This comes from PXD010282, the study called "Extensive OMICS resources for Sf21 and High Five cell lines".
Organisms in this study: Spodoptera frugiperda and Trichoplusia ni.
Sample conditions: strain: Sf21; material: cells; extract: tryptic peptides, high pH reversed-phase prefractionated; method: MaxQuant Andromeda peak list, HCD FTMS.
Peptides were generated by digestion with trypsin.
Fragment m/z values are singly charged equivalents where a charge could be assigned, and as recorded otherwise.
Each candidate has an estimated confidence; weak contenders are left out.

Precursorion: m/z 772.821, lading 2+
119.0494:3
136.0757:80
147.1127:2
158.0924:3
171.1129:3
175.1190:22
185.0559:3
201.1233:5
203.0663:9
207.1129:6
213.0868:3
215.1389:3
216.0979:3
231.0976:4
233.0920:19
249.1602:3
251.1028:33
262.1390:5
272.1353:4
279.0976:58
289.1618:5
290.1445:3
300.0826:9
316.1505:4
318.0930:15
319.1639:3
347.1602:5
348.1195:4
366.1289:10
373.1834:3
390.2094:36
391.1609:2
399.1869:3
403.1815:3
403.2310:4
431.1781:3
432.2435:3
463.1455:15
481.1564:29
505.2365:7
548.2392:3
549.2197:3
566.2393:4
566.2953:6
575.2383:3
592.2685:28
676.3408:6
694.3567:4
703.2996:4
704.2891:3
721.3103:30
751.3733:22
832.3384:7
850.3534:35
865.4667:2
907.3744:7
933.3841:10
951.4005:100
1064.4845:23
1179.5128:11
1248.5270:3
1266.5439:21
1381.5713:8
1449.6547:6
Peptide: YDSDITEESDTNR
ID confidence: high, 99%
Calculated monoisotopic mass: 1543.6274 Da; Explained intensity: 83%; Backbone bonds with an ion: 12 of 12; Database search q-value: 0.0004; Measured neutral mass: 1543.627 Da; Residues whose order the peaks leave open: none
Peak identities:
imm. Y 136.0757
y1-NH3 158.0924
y1 175.1190
int DS-H2O 185.0559
int DS 203.0663
int TE-H2O 213.0868
int IT 215.1389
int TN 216.0979
int TE 231.0976
a2 251.1028
y2-NH3 272.1353
b2 279.0976
y2 289.1618
int DSD-H2O 300.0826
int SDI 316.1505
int DSD 318.0930
b3-H2O 348.1195
b3 366.1289
y3-NH3 373.1834
y3 390.2094
int DSDI 431.1781
b4-H2O 463.1455
b4 481.1564
y4 505.2365
y5-NH3 575.2383
y5 592.2685
y6-H2O 703.2996
y6-NH3 704.2891
y6 721.3103
y7-H2O 832.3384
y7 850.3534
y8-H2O 933.3841
y8 951.4005
y9 1064.4845
y10 1179.5128
y11-H2O 1248.5270
y11 1266.5439
y12 1381.5713